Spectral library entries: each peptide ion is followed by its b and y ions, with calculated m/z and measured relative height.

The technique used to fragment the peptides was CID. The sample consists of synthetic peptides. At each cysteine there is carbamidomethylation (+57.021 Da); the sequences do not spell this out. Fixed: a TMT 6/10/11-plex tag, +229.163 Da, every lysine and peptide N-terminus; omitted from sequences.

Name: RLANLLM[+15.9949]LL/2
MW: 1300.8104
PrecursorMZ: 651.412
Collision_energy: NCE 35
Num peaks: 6
455.81 154 b6^2
529.32 999 b7^2
585.87 423 b8^2
797.52 38 b5
910.60 154 b6
1057.64 77 b7

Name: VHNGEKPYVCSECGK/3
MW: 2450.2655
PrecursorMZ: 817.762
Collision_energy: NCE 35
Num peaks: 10
562.33 250 b6^2
741.93 250 b9^2
766.40 250 b5
809.40 500 y5
843.44 250 y10^2
936.47 500 y12^2
969.43 250 y6
1062.02 500 y14^2
1220.72 999 b7
1328.62 250 y9

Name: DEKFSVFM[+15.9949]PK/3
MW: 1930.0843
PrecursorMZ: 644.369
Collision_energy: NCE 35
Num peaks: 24
237.17 10 y2^2
310.69 10 y3^2
345.20 90 b1
376.28 90 y1
384.22 20 y4^2
416.25 70 b3^2
473.33 999 y2
474.24 250 b2
489.79 160 b4^2
533.30 400 b5^2
582.84 869 b6^2
620.36 120 y3
656.37 649 b7^2
729.43 649 y8^2
767.43 250 y4
793.95 190 y9^2
831.50 10 b3
866.50 30 y5
953.53 40 y6
978.57 10 b4
1065.60 20 b5
1164.67 20 b6
1311.73 20 b7
1458.77 20 b8

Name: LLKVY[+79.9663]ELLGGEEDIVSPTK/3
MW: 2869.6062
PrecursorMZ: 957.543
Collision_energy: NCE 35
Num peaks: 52
331.21 60 y4^2
343.25 70 b1
376.28 290 y1
437.28 20 y6^2
456.34 40 b2
456.84 70 b4^2
477.32 40 y2
559.32 50 y8^2
574.38 410 y3
578.35 70 b5^2
623.84 40 y9^2
642.87 240 b6^2
652.35 100 y10^2
661.41 719 y4
680.86 30 y11^2
699.41 190 b7^2
737.40 40 y12^2
755.96 480 b8^2
760.48 450 y5
784.47 210 b9^2
793.95 60 y13^2
812.98 200 b10^2
813.60 180 b3
858.47 100 y14^2
873.56 300 y6
877.50 360 b11^2
912.66 240 b4
942.02 569 b12^2
979.98 70 y15^2
988.59 150 y7
999.53 899 b13^2
1029.52 30 y16^2
1056.08 999 b14^2
1105.61 889 b15^2
1117.63 130 y8
1149.13 180 b16^2
1155.69 20 b5
1197.65 70 b17^2
1208.14 30 y17^2
1246.67 90 y9
1248.18 50 b18^2
1264.69 50 y18^2
1284.74 40 b6
1303.69 90 y10
1360.72 210 y11
1397.82 40 b7
1473.80 20 y12
1510.91 50 b8
1567.93 20 b9
1586.88 20 y13
1753.99 10 b11
1958.96 10 y15

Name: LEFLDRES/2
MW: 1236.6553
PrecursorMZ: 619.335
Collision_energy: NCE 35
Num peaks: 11
343.25 150 b1
391.19 649 y3
472.30 460 b2
502.29 609 b6^2
506.22 70 y4
566.81 579 b7^2
619.30 40 y5
732.45 300 b4
766.37 280 y6
847.48 999 b5
895.42 180 y7

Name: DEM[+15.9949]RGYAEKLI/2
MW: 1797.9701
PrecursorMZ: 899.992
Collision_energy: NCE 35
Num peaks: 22
345.20 519 b1
474.24 67 b2
499.23 13 b6^2
534.75 13 b7^2
589.86 13 y8^2
599.27 40 b8^2
602.44 306 y3
663.38 266 y9^2
727.90 999 y10^2
731.49 107 y4
777.38 120 b4
777.90 240 b9^2
802.52 480 y5
834.40 693 b5
965.59 67 y6
997.46 40 b6
1022.61 200 y7
1068.50 67 b7
1178.71 40 y8
1197.54 146 b8
1325.74 53 y9
1454.79 666 y10

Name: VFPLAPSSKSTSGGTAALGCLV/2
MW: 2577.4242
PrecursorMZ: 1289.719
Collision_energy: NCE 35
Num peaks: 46
448.22 60 y4
476.31 350 b2
561.31 30 y5
573.36 30 b3
632.34 10 y6
686.44 410 b4
703.38 20 y7
757.48 579 b5
787.47 10 b11^2
804.43 20 y8
830.99 40 b12^2
859.50 40 b13^2
861.45 20 y9
862.96 30 y16^2
888.01 90 b14^2
911.48 110 y17^2
918.47 80 y10
938.53 170 b15^2
941.57 70 b7
947.00 20 y18^2
974.05 559 b16^2
1003.54 20 y19^2
1005.50 50 y11
1009.57 999 b17^2
1028.60 50 b8
1052.07 210 y20^2
1066.11 939 b18^2
1094.62 320 b19^2
1106.55 30 y12
1125.60 210 y21^2
1174.64 579 b20^2
1193.58 370 y13
1231.18 749 b21^2
1385.86 90 b9
1472.89 40 b10
1550.84 70 y14
1573.94 50 b11
1637.87 40 y15
1660.97 20 b12
1717.99 20 b13
1724.91 40 y16
1775.01 30 b14
1821.96 579 y17
1876.06 40 b15
1892.99 120 y18
1947.10 90 b16

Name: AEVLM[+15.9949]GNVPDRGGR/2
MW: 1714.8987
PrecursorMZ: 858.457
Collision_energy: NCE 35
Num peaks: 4
289.16 333 y3
445.26 999 y4
1059.57 333 b8
1271.65 999 b10

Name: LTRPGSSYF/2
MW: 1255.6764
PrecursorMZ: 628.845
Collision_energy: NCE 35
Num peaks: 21
329.15 210 y2
343.25 260 b1
349.23 10 b4^2
377.74 20 b5^2
407.20 100 y7^2
416.18 30 y3
421.26 90 b6^2
444.30 130 b2
457.72 30 y8^2
464.77 519 b7^2
503.21 20 y4
546.31 999 b8^2
560.24 10 y5
600.40 410 b3
657.29 539 y6
754.48 20 b5
813.39 110 y7
841.51 40 b6
914.44 629 y8
928.54 70 b7
1091.60 70 b8